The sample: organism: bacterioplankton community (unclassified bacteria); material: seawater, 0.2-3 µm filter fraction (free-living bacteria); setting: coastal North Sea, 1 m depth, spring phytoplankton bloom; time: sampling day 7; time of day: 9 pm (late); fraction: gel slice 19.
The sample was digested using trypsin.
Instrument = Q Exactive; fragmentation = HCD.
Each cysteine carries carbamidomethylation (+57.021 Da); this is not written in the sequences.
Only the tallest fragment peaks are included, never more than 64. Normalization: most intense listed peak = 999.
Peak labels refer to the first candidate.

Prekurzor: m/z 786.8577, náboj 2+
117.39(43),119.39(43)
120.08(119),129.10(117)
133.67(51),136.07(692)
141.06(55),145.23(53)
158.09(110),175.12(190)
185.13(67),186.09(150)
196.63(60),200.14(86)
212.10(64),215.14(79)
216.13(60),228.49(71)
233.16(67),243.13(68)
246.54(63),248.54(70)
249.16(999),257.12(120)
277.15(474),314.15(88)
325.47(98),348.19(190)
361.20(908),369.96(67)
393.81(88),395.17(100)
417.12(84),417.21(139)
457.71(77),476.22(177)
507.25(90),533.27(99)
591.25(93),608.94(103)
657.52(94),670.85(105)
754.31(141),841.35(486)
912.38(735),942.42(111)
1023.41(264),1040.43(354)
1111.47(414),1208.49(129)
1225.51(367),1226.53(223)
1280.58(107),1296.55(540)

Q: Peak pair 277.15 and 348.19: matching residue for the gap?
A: The interval measures 71.04 and matches alanine (A), residue mass 71.04.

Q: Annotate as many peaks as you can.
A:
y1 +R 175.12
y2 +W 361.20
y3 +D 476.22
y4 +D 591.25
y5 +Y 754.31
y6 +S 841.35
y7 +A 912.38
y8 +Q 1040.43
y9 +A 1111.47
y10 +N 1225.51
y11 +A 1296.55
b2 +YL 277.15
b3 +A 348.19
b5 +NA 533.27
y1-17 158.09
y8-17 1023.41
y10-17 1208.49
a2 249.16
internal LA 185.13
internal AN 186.09
internal ANA 257.12
internal NAQ 314.15
Y immonium 136.07

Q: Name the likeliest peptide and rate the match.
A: YLANAQASYDDWR (0.99)